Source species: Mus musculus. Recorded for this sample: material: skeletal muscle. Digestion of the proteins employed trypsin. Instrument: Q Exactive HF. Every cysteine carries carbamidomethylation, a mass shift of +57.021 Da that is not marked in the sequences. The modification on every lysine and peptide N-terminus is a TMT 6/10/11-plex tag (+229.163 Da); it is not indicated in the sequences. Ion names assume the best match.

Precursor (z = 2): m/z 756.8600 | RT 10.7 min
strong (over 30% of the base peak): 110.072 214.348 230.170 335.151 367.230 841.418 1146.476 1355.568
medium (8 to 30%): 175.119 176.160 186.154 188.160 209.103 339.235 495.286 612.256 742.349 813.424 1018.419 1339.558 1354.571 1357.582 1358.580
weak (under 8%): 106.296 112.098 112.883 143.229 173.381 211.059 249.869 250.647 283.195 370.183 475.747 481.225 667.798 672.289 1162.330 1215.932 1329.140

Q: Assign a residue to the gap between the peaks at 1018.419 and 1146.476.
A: The gap comes to 128.057. The residue that fits is glutamine (Q), residue mass 128.059.

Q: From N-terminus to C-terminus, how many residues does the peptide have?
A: Its length is 10 residues.

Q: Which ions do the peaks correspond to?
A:
y(1) +R	175.12
y(2) +C	335.15
y(5) +HAE	672.29
y(8) +CSV	1018.42
y(9) +Q	1146.48
b(1) +H	367.23
b(2) +Q	495.29
b(4) +CS	742.35
b(5) +V	841.42
b(6)-NH3^2	481.23
a(1)	339.24
a(5)	813.42
internal HA	209.10
immonium H	110.07
cleaved tag	230.17

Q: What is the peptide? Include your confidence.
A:
- HQCSVHAECR | high

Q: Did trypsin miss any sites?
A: None.